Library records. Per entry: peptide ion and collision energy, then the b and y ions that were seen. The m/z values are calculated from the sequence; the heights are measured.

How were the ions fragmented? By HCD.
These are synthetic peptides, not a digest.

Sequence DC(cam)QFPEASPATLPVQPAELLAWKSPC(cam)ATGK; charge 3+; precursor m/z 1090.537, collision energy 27
[
pk 276.065 2400 b2,
pk 317.155 200 y6²⁺,
pk 404.123 6699 b3,
pk 551.192 4899 b4,
pk 633.302 1100 y6,
pk 720.334 1500 y7,
pk 814.927 800 y15²⁺,
pk 848.324 1100 b7,
pk 848.429 800 y8,
pk 878.956 200 y16²⁺,
pk 935.356 1500 b8,
pk 977.017 4499 y18²⁺,
pk 1033.559 800 y19²⁺,
pk 1034.509 800 y9,
pk 1084.083 700 y20²⁺,
pk 1103.446 200 b10,
pk 1105.546 900 y10,
pk 1119.601 200 y21²⁺,
pk 1168.128 7797 y22²⁺,
pk 1211.644 3401 y23²⁺,
pk 1218.630 300 y11,
pk 1247.162 1100 y24²⁺,
pk 1311.683 500 y25²⁺,
pk 1360.210 9999 y26²⁺,
pk 1433.744 500 y27²⁺,
pk 1628.846 1100 y15,
pk 1756.905 200 y16,
pk 1953.026 1300 y18
]

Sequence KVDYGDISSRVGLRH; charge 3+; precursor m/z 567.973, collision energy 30
[
pk 156.077 1800 y1,
pk 228.171 400 b2,
pk 343.198 500 b3,
pk 396.200 200 b7²⁺,
pk 456.262 200 y8²⁺,
pk 482.283 100 y4,
pk 506.261 100 b4,
pk 512.804 3200 y9²⁺,
pk 570.318 200 y10²⁺,
pk 598.828 1300 y11²⁺,
pk 678.309 700 b6,
pk 680.360 3798 y12²⁺,
pk 737.873 9999 y13²⁺,
pk 773.920 200 b14²⁺,
pk 787.408 6201 y14²⁺,
pk 791.393 300 b7
]

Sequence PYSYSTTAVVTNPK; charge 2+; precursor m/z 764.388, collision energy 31
[
pk 147.113 500 y1,
pk 244.166 4799 y2,
pk 261.123 8700 b2,
pk 348.155 7299 b3,
pk 358.208 2400 y3,
pk 459.256 3300 y4,
pk 511.219 1100 b4,
pk 558.325 3401 y5,
pk 598.251 800 b5,
pk 657.393 2500 y6,
pk 699.298 200 b6,
pk 728.430 3000 y7,
pk 800.346 200 b7,
pk 829.478 3100 y8,
pk 871.383 500 b8,
pk 930.525 4199 y9,
pk 970.452 700 b9,
pk 1017.557 6401 y10,
pk 1069.520 300 b10,
pk 1180.621 3401 y11,
pk 1267.653 9999 y12,
pk 1430.716 1999 y13
]

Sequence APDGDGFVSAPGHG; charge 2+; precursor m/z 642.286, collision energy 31
[
pk 169.097 1700 b2,
pk 213.098 1999 y2,
pk 270.120 1000 y3,
pk 284.124 1100 b3,
pk 341.146 600 b4,
pk 367.172 9901 y4,
pk 438.210 1600 y5,
pk 456.173 1500 b5,
pk 513.194 300 b6,
pk 525.242 3601 y6,
pk 604.770 400 b13²⁺,
pk 606.768 9999 y13²⁺,
pk 624.310 2800 y7,
pk 660.262 1000 b7,
pk 759.331 700 b8,
pk 771.378 800 y8,
pk 828.400 1899 y9,
pk 846.363 600 b9,
pk 917.400 800 b10,
pk 943.427 700 y10,
pk 1000.448 1700 y11,
pk 1071.474 400 b12,
pk 1115.475 2500 y12
]

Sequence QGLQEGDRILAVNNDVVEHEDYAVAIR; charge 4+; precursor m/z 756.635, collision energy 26
[
pk 175.119 1538 y1,
pk 186.087 2307 b2,
pk 299.171 5385 b3,
pk 359.240 1538 y3,
pk 458.309 769 y4,
pk 499.257 769 b9²⁺,
pk 529.346 1538 y5,
pk 537.272 4614 y9²⁺,
pk 555.799 769 b10²⁺,
pk 591.317 1538 b11²⁺,
pk 601.794 1538 y10²⁺,
pk 651.328 3076 y11²⁺,
pk 692.409 2307 y6,
pk 700.862 3845 y12²⁺,
pk 758.376 3076 y13²⁺,
pk 766.073 1538 y20³⁺,
pk 804.415 1538 y21³⁺,
pk 807.436 3076 y7,
pk 812.408 1538 b15²⁺,
pk 815.397 4614 y14²⁺,
pk 823.422 8461 y22³⁺,
pk 866.437 8461 y23³⁺,
pk 872.418 9999 y15²⁺,
pk 909.123 6152 y24³⁺,
pk 921.953 4614 y16²⁺,
pk 936.479 3845 y8,
pk 946.818 3076 y25³⁺,
pk 957.471 6923 y17²⁺,
pk 965.825 3076 y26³⁺,
pk 1014.013 1538 y18²⁺,
pk 1073.537 2307 y9,
pk 1202.580 2307 y10,
pk 1301.648 1538 y11
]

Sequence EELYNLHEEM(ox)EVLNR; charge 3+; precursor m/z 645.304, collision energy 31
[
pk 175.119 3635 y1,
pk 259.092 4545 b2,
pk 289.162 1817 y2,
pk 402.246 5454 y3,
pk 501.314 3635 y4,
pk 586.772 7270 y9²⁺,
pk 630.357 2727 y5,
pk 643.314 3635 y10²⁺,
pk 700.335 9999 y11²⁺,
pk 781.867 9091 y12²⁺,
pk 838.409 5454 y13²⁺,
pk 1035.478 3635 y8
]

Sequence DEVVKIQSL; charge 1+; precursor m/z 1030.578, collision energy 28
[
pk 245.077 1600 b2,
pk 344.145 7499 b3,
pk 347.193 200 y3,
pk 443.214 5898 b4,
pk 571.309 1500 b5,
pk 588.372 4699 y5,
pk 684.393 9999 b6,
pk 687.440 1500 y6,
pk 786.508 400 y7,
pk 812.451 4399 b7,
pk 899.483 1600 b8,
pk 915.551 600 y8
]